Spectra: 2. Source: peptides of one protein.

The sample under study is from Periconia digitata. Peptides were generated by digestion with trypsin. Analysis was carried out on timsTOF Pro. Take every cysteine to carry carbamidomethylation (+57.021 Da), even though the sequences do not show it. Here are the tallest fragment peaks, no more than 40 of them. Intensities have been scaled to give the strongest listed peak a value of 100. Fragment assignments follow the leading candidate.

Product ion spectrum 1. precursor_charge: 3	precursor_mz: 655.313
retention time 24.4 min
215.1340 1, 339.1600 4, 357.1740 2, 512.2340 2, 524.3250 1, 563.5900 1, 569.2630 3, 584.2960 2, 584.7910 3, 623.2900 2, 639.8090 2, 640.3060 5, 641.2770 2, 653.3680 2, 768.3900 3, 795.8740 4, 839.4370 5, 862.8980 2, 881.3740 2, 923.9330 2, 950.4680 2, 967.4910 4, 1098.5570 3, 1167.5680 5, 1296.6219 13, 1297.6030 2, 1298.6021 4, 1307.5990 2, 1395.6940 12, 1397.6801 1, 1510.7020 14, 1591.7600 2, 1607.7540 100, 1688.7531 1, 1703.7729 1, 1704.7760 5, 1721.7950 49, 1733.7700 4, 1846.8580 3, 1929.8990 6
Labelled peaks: 524.3250 y4, 653.3680 y5, 768.3900 y6, 839.4370 y7, 967.4910 y8, 1167.5680 y10, 584.2960 y10²⁺, 1296.6219 y11, 1395.6940 y12, 1510.7020 y13, 1607.7540 y14, 1721.7950 y15, 357.1740 b3, 569.2630 b5, 950.4680 y8-NH3, 639.8090 y11-H2O²⁺, 640.3060 y11-NH3²⁺, 795.8740 y14-NH3²⁺, 1703.7729 y15-H2O, 1704.7760 y15-NH3, 339.1600 b3-H2O, 215.1340 a2, 512.2340 int(PDVEA), 641.2770 int(PDVEAE)
First choice: EINPDVEAEQADEHVLR (almost certain)

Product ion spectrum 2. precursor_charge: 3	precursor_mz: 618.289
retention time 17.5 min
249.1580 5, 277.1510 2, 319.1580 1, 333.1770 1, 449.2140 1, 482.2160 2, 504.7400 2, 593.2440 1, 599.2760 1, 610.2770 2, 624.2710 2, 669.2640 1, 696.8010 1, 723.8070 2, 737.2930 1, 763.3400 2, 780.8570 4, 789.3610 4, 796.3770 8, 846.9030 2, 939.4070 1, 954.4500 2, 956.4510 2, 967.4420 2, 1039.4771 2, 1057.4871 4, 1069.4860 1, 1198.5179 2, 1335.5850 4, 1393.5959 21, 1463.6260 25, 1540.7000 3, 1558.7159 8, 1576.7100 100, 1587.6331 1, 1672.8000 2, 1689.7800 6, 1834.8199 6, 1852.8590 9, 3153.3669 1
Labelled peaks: 319.1580 y3, 482.2160 y4, 610.2770 y5, 796.3770 y7, 449.2140 y8²⁺, 954.4500 y9, 1069.4860 y10, 1198.5179 y11, 1335.5850 y12, 696.8010 y13²⁺, 1463.6260 y14, 1576.7100 y15, 1689.7800 y16, 277.1510 b2, 956.4510 b9, 1057.4871 b10, 593.2440 y5-NH3, 723.8070 y14-NH3²⁺, 1558.7159 y15-H2O, 1672.8000 y16-NH3, 1039.4771 b10-H2O, 249.1580 a2, 1852.8590 parent
First choice: YIIAGHEDGTVSQYDGK (almost certain)

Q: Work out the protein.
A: Eukaryotic translation initiation factor 3 subunit I (TIF34, A0A9W4UWF8).

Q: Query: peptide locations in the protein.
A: EINPDVEAEQADEHVLR (166-182), YIIAGHEDGTVSQYDGK (201-217).

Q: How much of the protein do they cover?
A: Covered: 34 of 381 residues = 9%.